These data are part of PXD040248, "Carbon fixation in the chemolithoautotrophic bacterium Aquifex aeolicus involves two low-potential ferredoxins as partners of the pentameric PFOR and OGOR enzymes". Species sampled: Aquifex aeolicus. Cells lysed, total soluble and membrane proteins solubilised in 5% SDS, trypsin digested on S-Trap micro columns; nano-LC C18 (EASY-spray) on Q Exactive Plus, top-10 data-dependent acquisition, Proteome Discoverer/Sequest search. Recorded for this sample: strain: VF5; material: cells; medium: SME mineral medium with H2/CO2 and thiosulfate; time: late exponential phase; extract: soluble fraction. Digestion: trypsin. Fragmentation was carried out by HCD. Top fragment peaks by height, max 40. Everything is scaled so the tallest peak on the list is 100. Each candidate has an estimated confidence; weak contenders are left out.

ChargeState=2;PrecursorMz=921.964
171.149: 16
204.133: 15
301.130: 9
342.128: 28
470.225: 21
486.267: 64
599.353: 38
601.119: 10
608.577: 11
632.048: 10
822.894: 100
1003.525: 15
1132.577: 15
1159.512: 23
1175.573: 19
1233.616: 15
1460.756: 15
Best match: VVPDEKGDAAFDIPNAGK
Confidence: good, 90%
PTMs: none; Molecular formula: C81H127N21O28; Monoisotopic mass: 1841.9159 Da; Bond coverage: 6 of 17; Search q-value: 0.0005; Protein's organism: Aquifex aeolicus; Observed mass: 1841.913 Da
Annotated peaks:
| m/z | ion |
|---|---|
| 204.133 | y2+ |
| 486.267 | y5+ |
| 599.353 | y6+ |
| 1003.525 | y10+ |
| 1175.573 | y12+ |
| 822.894 | y16++ |
| 171.149 | a2+ |
| 342.128 | internal-PDE |
| 470.225 | internal-PDEK |